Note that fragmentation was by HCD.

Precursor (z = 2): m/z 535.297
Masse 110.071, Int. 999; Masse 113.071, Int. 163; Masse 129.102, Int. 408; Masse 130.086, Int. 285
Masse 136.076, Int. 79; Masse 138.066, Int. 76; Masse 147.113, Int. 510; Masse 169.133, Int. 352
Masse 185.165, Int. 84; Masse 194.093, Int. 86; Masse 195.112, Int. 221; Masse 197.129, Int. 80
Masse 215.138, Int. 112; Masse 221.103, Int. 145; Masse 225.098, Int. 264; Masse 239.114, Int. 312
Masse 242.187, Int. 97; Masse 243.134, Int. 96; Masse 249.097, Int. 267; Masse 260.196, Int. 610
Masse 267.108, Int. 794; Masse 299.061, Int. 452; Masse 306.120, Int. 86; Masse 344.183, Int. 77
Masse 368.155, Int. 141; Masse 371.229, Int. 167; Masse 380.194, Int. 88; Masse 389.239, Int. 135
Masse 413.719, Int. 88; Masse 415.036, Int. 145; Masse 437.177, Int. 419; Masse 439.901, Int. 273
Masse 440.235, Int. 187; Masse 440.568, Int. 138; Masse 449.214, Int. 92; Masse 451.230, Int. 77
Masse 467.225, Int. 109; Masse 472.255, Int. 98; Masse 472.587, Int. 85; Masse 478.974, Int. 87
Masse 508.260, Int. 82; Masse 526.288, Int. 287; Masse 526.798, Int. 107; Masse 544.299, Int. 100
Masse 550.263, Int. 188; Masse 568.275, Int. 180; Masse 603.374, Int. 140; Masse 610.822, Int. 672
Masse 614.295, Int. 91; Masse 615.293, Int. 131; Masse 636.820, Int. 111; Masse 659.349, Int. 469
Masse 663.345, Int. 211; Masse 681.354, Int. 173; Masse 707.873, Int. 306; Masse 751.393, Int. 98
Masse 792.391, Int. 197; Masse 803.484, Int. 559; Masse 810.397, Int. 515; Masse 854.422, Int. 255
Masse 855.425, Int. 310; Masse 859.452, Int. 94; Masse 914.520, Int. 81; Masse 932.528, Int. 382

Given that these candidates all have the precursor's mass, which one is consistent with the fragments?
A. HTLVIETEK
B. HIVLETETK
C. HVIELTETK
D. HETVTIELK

It is D, HETVTIELK.

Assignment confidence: 0.99
Identified fragments: 110.071 -> immonium H; 129.102 -> y1-H2O; 130.086 -> y1-NH3; 147.113 -> y1; 197.129 -> internal-TI-H2O; 215.138 -> internal-TI; 239.114 -> a2; 242.187 -> y2-H2O; 243.134 -> internal-IE; 249.097 -> b2-H2O; 260.196 -> y2; 267.108 -> b2; 344.183 -> internal-TIE; 368.155 -> b3; 371.229 -> y3-H2O; 389.239 -> y3; 449.214 -> b4-H2O; 467.225 -> b4; 526.288 -> precursor-H2O(2+); 550.263 -> b5-H2O; 568.275 -> b5; 603.374 -> y5; 663.345 -> b6-H2O; 681.354 -> b6; 792.391 -> b7-H2O; 803.484 -> y7; 810.397 -> b7; 914.520 -> y8-H2O; 932.528 -> y8